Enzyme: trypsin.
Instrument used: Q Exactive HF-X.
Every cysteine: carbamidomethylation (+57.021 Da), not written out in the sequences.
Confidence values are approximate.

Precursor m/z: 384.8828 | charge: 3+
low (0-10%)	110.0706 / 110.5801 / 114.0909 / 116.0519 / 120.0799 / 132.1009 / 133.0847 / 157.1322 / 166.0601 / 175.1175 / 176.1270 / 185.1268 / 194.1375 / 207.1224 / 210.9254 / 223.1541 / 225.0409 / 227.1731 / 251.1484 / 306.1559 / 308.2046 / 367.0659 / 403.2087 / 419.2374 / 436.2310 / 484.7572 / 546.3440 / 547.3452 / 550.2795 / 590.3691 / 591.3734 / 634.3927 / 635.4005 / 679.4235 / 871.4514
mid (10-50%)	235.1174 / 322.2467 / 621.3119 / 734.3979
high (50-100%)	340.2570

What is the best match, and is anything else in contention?
LAPHIAFPMR
Match confidence: 0.99

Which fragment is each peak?
ion	m/z
y1	175.12
y2	306.16
y3	403.21
y4	550.28
y5	621.31
y6	734.40
y7	871.45
y7++	436.23
y8++	484.76
b2	185.13
b4	419.24
a2	157.13
imm(H)	110.07
imm(F)	120.08